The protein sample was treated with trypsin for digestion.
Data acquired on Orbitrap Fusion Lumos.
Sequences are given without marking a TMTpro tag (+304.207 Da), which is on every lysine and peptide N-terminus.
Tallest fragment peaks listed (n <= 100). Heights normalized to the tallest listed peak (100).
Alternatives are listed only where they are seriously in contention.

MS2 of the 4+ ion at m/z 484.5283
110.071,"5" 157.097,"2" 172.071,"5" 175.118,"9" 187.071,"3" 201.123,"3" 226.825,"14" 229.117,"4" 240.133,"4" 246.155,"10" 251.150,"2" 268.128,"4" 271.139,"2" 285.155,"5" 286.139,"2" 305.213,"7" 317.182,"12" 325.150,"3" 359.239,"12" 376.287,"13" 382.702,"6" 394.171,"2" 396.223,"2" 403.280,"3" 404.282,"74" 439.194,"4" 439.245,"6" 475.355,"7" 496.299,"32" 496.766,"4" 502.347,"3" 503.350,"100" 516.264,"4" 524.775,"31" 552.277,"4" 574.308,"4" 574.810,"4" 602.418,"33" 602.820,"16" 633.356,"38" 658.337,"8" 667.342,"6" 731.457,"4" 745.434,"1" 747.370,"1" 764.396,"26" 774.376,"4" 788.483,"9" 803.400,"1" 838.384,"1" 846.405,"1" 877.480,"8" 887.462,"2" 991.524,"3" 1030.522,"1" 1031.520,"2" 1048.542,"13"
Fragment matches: 175.118 -> y1 +R, 246.155 -> y2 +A, 359.239 -> y3 +I, 496.299 -> y4 +H, 633.356 -> y5 +H, 317.182 -> y5^2, 764.396 -> y6 +M, 382.702 -> y6^2, 877.480 -> y7 +L, 439.245 -> y7^2, 991.524 -> y8 +N, 1048.542 -> y9 +G, 524.775 -> y9^2, 574.308 -> y10^2 +V, 602.820 -> y11^2 +G, 667.342 -> y12^2 +E, 404.282 -> b1 +V, 503.350 -> b2 +V, 602.418 -> b3 +V, 731.457 -> b4 +E, 788.483 -> b5 +G, 747.370 -> y6-NH3, 1031.520 -> y9-NH3, 516.264 -> y9-NH3^2, 658.337 -> y12-H2O^2, 376.287 -> a1, 475.355 -> a2, 157.097 -> internal-GV, 172.071 -> internal-GN, 187.071 -> internal-EG, 201.123 -> internal-VE-CO, 229.117 -> internal-VE, 251.150 -> internal-HI, 268.128 -> internal-VEG-H2O, 271.139 -> internal-VGN, 285.155 -> internal-GNL, 286.139 -> internal-VEG, 110.071 -> imm(H), 305.213 -> cleaved tag, 574.810 -> y10^2+i
Proposed peptides:
* VVVEGVGNLMHHIAR	99%
Formula: C79[13C]7H144N24[15N]2O22S | Precursor mass error: -0.2 ppm | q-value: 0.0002 | Stretches of unproven order: none